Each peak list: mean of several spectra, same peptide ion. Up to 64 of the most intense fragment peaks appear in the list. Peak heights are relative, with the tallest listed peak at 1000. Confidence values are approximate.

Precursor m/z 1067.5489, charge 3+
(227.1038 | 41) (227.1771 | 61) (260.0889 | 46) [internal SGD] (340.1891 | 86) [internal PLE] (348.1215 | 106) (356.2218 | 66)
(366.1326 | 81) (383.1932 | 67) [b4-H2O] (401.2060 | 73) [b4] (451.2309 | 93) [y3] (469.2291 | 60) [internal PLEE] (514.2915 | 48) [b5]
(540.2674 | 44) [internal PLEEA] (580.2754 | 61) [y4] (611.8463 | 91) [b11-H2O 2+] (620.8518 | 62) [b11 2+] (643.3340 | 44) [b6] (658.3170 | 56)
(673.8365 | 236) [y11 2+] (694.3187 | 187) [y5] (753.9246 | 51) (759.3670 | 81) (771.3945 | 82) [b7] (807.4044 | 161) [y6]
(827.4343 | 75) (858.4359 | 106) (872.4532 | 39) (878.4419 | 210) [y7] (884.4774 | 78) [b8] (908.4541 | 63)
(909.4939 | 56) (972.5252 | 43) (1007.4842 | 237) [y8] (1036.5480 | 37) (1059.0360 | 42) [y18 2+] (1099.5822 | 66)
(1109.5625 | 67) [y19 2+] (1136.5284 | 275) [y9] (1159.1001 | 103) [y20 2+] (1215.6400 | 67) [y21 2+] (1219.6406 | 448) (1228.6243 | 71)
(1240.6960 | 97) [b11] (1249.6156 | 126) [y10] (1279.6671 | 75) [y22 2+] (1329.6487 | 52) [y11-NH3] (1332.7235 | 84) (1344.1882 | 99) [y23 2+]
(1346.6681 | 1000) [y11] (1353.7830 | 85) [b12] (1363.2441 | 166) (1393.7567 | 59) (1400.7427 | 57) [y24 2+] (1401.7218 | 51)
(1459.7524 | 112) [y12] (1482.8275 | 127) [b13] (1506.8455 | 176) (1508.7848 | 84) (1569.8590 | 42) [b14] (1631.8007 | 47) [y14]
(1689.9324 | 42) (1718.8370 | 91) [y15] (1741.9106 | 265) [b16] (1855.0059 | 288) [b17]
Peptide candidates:
* ALSELEQIVTRLESGDLPLEEALNEFER: almost certain, 99%
PTMs: none
Protein's organism: Escherichia coli
Residues the ladder does not order: A1-E4, G15-D16, F26-R28

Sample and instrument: organism=Escherichia coli. Which fragmentation method? HCD.